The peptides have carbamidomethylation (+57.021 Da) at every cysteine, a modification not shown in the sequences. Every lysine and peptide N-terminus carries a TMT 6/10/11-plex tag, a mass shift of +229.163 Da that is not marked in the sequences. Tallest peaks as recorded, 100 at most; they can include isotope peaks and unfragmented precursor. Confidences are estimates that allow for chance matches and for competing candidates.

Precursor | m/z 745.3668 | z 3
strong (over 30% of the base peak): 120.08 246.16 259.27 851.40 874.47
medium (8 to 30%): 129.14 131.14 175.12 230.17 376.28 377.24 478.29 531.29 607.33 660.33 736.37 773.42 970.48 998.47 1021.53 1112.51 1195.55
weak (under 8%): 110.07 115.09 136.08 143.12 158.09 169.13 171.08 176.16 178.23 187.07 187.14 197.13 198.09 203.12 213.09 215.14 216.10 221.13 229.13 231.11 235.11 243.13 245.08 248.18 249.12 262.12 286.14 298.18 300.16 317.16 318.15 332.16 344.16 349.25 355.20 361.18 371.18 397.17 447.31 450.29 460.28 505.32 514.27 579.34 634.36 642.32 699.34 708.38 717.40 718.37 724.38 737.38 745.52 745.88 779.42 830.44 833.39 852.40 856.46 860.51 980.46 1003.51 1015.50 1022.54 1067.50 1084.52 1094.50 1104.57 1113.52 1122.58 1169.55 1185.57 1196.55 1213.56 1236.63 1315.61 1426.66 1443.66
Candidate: FTEEDFNTFTIEGLDAR
Reliability: 99%
Modifications: only the fixed ones
Molecular formula: C97[13C]4H149N22[15N]O34
Explained intensity: 82%
Cleavages seen: 15 of 16
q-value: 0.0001
Protein's organism: Bacillus subtilis
Precursor neutral mass: 2233.079 Da
Fragment matches:
* 175.12 = y(1) +R
* 246.16 = y(2) +A
* 361.18 = y(3) +D
* 531.29 = y(5) +GL
* 660.33 = y(6) +E
* 773.42 = y(7) +I
* 874.47 = y(8) +T
* 1021.53 = y(9) +F
* 1122.58 = y(10) +T
* 1236.63 = y(11) +N
* 377.24 = b(1) +F
* 478.29 = b(2) +T
* 607.33 = b(3) +E
* 736.37 = b(4) +E
* 851.40 = b(5) +D
* 998.47 = b(6) +F
* 1112.51 = b(7) +N
* 1213.56 = b(8) +T
* 158.09 = y(1)-NH3
* 229.13 = y(2)-NH3
* 344.16 = y(3)-NH3
* 514.27 = y(5)-NH3
* 642.32 = y(6)-H2O
* 856.46 = y(8)-H2O
* 1104.57 = y(10)-H2O
* 460.28 = b(2)-H2O
* 718.37 = b(4)-H2O
* 833.39 = b(5)-H2O
* 980.46 = b(6)-H2O
* 1094.50 = b(7)-H2O
* 1195.55 = b(8)-H2O
* 1443.66 = b(10)-H2O
* 349.25 = a(1)
* 450.29 = a(2)
* 579.34 = a(3)
* 708.38 = a(4)
* 970.48 = a(6)
* 1084.52 = a(7)
* 1185.57 = a(8)
* 187.07 = EG internal
* 187.14 = TI-CO internal
* 197.13 = TI-H2O internal
* 198.09 = NT-H2O internal
* 215.14 = TI internal
* 216.10 = NT internal
* 221.13 = TF-CO internal
* 231.11 = TF-H2O internal
* 243.13 = IE internal
* 245.08 = ED internal
* 249.12 = TF internal
* 262.12 = FN internal
* 286.14 = GLD internal
* 300.16 = IEG internal
* 120.08 = imm F
* 230.17 = intact tag
* 129.14 = reporter ion
* 131.14 = reporter ion
* 737.38 = b(4) iso1
* 852.40 = b(5) iso1
* 1022.54 = y(9) iso1
* 1113.52 = b(7) iso1
* 1196.55 = b(8)-H2O iso1

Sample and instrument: The specimen is from Bacillus subtilis PY79. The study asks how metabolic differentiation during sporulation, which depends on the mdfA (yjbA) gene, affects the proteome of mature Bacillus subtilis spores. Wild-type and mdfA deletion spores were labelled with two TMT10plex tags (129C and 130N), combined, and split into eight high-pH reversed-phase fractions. Experimental condition: strain: PY79; material: mature spores; extract: high pH reversed-phase peptide fraction; fraction: 3. Enzyme: trypsin. Instrument | Orbitrap Fusion.